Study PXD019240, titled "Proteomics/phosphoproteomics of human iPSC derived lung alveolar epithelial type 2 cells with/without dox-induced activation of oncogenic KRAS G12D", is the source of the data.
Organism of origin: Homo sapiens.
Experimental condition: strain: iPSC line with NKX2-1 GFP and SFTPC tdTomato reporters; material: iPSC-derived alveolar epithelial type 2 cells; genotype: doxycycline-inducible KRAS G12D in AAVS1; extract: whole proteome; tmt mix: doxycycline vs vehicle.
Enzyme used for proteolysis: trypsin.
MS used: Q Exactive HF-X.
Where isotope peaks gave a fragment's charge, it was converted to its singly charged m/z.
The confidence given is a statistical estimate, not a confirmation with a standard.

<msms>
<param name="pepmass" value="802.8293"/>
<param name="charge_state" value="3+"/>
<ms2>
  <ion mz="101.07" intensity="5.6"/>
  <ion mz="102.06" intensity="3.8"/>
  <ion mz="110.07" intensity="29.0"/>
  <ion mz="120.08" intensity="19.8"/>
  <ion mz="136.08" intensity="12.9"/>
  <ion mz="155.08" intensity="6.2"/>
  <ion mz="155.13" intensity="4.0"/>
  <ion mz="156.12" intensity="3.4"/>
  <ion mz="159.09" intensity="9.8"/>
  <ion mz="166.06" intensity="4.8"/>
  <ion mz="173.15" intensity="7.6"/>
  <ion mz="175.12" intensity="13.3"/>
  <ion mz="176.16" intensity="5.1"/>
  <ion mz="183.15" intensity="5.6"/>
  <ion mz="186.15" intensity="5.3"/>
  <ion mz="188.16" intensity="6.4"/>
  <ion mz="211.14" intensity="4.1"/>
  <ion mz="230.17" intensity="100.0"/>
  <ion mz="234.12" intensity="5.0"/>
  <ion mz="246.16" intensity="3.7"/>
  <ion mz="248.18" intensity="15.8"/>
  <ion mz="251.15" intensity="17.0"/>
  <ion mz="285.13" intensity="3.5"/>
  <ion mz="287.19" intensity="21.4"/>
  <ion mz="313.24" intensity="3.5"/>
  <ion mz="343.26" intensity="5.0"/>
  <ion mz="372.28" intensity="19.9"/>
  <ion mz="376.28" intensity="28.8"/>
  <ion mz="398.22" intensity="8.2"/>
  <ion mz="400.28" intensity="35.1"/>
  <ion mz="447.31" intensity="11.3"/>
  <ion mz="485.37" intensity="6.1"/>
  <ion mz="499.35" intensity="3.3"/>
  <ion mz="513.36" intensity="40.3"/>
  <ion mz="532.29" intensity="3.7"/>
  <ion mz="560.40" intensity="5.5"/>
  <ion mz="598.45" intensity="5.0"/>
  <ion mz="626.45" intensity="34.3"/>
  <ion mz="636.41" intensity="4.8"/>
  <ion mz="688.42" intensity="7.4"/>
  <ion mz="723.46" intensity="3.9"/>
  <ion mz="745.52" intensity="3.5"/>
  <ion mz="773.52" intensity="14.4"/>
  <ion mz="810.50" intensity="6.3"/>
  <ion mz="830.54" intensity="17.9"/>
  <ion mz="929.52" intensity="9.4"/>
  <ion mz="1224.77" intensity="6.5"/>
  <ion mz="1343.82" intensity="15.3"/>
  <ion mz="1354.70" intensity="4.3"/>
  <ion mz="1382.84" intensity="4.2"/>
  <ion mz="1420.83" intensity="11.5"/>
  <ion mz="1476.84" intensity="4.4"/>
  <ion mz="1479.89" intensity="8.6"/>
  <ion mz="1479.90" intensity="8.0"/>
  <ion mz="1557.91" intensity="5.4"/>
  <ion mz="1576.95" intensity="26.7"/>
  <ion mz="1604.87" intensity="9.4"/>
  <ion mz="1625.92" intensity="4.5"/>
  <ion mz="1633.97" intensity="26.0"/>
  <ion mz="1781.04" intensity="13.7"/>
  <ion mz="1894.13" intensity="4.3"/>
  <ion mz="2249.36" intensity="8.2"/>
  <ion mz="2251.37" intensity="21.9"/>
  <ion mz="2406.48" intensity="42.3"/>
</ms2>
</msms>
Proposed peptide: [+229.1629]-GILLFGPPGTGK[+229.1629]SYLAK[+229.1629]
Chance of being right: 0.99
Not ruled out: none in contention
PTMs: a TMT 6/10/11-plex tag on the N-terminus, a TMT 6/10/11-plex tag on K12 and a TMT 6/10/11-plex tag on K17 | Calculated monoisotopic mass: 2405.4655 Da | Explained intensity: 64% | Bond coverage: 14 of 16 | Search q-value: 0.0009 | Order taken from the database: G9-T10, G11-K12
Interpreted peaks: y1 = 376.28, y2 = 447.31, y3 = 560.40, y4 = 723.46, y5 = 810.50, y7 = 1224.77, y9 = 1382.84, y10 = 1479.90, y11 = 1576.95, y12 = 1633.97, y13 = 1781.04, y14 = 1894.13, b1 = 287.19, b2 = 400.28, b3 = 513.36, b4 = 626.45, b5 = 773.52, b6 = 830.54, a2 = 372.28, a3 = 485.37, a4 = 598.45, a5 = 745.52, parent = 2406.48, internal GP = 155.08, immonium F = 120.08, immonium Y = 136.08, cleaved tag = 230.17